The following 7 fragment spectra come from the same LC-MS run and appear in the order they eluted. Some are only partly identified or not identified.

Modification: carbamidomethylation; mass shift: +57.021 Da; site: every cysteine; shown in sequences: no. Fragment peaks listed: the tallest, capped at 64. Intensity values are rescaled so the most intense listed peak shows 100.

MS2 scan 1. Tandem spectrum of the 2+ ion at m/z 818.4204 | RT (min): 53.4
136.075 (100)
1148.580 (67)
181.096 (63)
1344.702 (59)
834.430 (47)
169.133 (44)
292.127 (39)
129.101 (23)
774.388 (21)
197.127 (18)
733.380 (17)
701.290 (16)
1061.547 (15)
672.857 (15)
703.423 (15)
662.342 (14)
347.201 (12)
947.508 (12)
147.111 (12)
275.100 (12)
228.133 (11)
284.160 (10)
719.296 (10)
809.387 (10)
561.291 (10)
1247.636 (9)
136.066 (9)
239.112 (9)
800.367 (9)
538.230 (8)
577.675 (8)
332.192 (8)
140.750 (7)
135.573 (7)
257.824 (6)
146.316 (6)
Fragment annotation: 129.101 (y1-H2O) | 136.075 (immonium Y) | 147.111 (y1) | 169.133 (int. PV-CO) | 197.127 (int. PV) | 228.133 (int. NL) | 275.100 (b2-NH3) | 284.160 (int. PVS) | 292.127 (b2) | 332.192 (y3) | 561.291 (y5) | 662.342 (y6) | 672.857 (y13(2+)) | 733.380 (y7) | 834.430 (y8) | 947.508 (y9) | 1061.547 (y10) | 1148.580 (y11) | 1247.636 (y12) | 1344.702 (y13)
Match: YQPVSNLTATTQGQK [99%]

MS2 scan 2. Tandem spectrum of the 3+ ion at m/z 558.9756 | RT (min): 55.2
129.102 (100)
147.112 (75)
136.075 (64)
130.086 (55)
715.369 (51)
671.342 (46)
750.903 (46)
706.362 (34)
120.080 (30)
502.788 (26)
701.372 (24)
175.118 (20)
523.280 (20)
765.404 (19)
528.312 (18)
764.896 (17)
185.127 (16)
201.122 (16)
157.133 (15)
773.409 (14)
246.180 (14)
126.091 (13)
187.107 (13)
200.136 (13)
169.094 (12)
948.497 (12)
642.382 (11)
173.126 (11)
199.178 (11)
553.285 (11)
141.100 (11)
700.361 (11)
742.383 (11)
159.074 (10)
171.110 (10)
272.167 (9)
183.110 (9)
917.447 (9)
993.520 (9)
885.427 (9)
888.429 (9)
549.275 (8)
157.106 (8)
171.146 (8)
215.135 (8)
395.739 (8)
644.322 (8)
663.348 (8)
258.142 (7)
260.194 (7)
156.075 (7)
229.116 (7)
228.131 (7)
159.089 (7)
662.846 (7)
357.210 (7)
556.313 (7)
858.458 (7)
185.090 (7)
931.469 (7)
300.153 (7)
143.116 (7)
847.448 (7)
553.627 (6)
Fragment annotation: 129.102 (y1-H2O) | 130.086 (y1-NH3) | 147.112 (y1) | 246.180 (y2) | 395.739 (y7(2+)) | 502.788 (y9(2+)) | 556.313 (b5) | 662.846 (b12-H2O(2+)) | 663.348 (b12-NH3(2+)) | 671.342 (b6) | 706.362 (b13-H2O(2+)) | 715.369 (b13(2+)) | 750.903 (y14-H2O(2+)) | 764.896 (b14(2+)) | 765.404 (b14(2+) isotope) | 885.427 (b8)
Match: RQAVTN(deam)VDRTISSVK [45%]; or RQAVTN(deam)VDRTLSSVK [25%]
The sequence fits with Ile and with Leu.

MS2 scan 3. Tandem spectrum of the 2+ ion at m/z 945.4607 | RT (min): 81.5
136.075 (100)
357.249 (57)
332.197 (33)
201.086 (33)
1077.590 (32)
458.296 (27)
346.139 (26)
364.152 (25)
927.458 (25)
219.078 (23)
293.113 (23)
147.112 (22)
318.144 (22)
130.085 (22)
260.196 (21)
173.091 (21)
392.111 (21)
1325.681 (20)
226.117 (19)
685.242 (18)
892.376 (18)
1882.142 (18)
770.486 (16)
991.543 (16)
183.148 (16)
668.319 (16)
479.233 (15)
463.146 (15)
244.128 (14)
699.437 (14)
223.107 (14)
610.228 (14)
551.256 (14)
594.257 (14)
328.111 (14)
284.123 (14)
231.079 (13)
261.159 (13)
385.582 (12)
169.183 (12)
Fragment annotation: 130.085 (y1-NH3) | 136.075 (immonium Y) | 147.112 (y1) | 173.091 (a2) | 201.086 (b2) | 260.196 (y2) | 346.139 (b3-H2O) | 357.249 (y3) | 364.152 (b3) | 458.296 (y4) | 699.437 (y6) | 1077.590 (y10) | 1325.681 (y12)
Match: EAYQATM(ox)SGYAQLTPIK as its M+2 isotope [90%]; or EAYQ(deam)ATM(ox)SGYAQLTPIK as its M+1 isotope [5%]
A deamidated peptide is hard to tell from a heavier isotope of the unmodified one.

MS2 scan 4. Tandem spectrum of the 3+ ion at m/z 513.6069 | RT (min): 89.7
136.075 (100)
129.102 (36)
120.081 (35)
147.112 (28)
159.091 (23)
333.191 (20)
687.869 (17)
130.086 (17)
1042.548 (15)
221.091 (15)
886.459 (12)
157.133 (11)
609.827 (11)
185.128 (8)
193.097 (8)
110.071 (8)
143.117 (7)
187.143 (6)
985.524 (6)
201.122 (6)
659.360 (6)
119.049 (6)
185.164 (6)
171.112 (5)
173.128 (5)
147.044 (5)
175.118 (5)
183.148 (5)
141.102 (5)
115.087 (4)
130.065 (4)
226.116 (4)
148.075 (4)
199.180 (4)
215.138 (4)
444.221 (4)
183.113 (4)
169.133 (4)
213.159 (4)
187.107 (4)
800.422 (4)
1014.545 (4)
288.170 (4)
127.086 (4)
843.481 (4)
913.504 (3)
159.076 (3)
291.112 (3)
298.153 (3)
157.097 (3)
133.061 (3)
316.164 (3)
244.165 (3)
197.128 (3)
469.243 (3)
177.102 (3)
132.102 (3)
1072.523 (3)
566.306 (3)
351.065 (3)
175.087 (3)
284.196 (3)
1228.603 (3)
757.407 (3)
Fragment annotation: 129.102 (y1-H2O) | 130.086 (y1-NH3) | 136.075 (immonium Y) | 147.112 (y1) | 157.097 (int. GV) | 159.076 (int. SA) | 159.091 (immonium W) | 187.107 (int. VS) | 187.143 (int. IT-CO) | 193.097 (a2) | 197.128 (int. IT-H2O) | 215.138 (int. IT) | 221.091 (b2) | 316.164 (y2-NH3) | 333.191 (y2) | 444.221 (y3-H2O) | 566.306 (y9(2+)) | 609.827 (y10(2+)) | 659.360 (y11(2+)) | 687.869 (y12(2+))
Match: YGVSADRITIEWK as its M+1 isotope [99%]

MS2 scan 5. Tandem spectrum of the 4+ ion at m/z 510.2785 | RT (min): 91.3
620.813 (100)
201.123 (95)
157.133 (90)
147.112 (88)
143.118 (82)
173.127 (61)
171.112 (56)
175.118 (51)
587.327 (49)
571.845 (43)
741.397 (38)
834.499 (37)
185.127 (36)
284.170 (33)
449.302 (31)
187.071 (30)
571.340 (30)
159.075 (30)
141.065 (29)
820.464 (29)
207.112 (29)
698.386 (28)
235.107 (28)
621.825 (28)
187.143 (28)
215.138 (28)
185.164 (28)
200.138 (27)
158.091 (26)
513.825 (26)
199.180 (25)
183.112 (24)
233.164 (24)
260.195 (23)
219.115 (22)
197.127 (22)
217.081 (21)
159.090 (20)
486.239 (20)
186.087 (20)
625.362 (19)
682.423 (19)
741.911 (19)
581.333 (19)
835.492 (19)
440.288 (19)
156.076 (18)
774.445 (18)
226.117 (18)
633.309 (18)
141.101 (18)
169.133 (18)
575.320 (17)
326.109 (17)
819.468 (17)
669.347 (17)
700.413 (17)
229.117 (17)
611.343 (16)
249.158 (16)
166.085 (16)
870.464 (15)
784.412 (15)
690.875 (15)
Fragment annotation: 147.112 (y1) | 159.075 (a2) | 187.071 (b2) | 284.170 (y2) | 611.343 (y5) | 690.875 (y13(2+)) | 698.386 (y6) | 741.397 (y14(2+))
Match: ADLSGITGARN(deam)LAVSQ(deam)VVHK [60%]

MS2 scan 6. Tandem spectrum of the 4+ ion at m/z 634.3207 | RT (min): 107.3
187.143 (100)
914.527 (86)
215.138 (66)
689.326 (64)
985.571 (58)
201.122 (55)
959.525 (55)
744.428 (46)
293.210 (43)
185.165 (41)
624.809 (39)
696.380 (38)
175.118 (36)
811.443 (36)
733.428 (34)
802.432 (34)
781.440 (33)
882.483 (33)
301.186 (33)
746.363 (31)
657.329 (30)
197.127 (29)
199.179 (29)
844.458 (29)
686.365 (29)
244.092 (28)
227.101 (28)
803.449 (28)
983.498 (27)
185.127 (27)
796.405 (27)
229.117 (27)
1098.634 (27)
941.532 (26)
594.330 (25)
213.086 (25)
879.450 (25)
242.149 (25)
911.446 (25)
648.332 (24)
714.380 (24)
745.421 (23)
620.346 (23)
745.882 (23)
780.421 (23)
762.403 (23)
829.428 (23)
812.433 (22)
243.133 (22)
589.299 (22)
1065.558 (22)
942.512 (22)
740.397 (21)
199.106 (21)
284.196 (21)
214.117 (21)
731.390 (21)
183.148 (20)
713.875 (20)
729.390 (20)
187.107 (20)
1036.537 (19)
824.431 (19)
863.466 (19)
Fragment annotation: 214.117 (b2) | 589.299 (y10(2+)) | 594.330 (y5) | 624.809 (y11(2+)) | 657.329 (y12-CH4SO(2+)) | 689.326 (y12(2+)) | 713.875 (y13-CH4SO(2+)) | 714.380 (y6-NH3) | 731.390 (y6) | 745.882 (y13(2+)) | 796.405 (y14(2+)) | 802.432 (y7) | 911.446 (y16(2+))
Match: VNQIGSLTETLEAVEM(ox)AHRAGYK as its M+1 isotope [40%]; or VNQ(deam)IGSLTETLEAVEM(ox)AHRAGYK [35%]; or VN(deam)QIGSLTETLEAVEM(ox)AHRAGYK [10%]

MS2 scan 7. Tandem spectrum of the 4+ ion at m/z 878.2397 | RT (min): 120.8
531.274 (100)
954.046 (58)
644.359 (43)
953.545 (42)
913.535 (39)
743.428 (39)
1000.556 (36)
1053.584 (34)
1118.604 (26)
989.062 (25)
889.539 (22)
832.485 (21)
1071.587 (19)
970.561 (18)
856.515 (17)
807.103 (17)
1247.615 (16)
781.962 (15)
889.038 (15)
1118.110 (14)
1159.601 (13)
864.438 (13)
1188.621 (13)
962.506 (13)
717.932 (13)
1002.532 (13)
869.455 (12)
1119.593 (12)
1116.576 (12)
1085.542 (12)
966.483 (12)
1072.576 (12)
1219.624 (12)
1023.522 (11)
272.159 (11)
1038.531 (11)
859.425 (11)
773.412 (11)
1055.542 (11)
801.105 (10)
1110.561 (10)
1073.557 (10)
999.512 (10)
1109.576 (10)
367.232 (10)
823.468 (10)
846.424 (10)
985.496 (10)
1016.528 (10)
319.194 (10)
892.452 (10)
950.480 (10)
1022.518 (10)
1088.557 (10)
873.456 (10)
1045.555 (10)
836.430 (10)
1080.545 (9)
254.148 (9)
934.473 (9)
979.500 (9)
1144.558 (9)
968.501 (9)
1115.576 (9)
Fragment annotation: 319.194 (y3) | 531.274 (y5) | 644.359 (y6) | 743.428 (y7) | 856.515 (y8) | 913.535 (y9) | 1000.556 (y10) | 1045.555 (b19-H2O(2+)) | 1053.584 (y11-H2O) | 1071.587 (y11) | 1118.604 (b20(2+))
Match: SISIKPLEDRIVVQTVEAEQTTASGLVIPDTAK as its M+1 isotope [90%]

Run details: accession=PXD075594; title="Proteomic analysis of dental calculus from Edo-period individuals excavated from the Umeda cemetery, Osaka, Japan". Calculus (<10 mg) decalcified with EDTA (Tryps-IN protocol); EDTA supernatant and washed pellet fractions digested with trypsin and Lys-C, C18 StageTip cleanup; LC-MS/MS on Orbitrap Q Exactive Plus. The enzyme used for digestion was trypsin. Precursors were fragmented using HCD; instrument: Q Exactive Plus.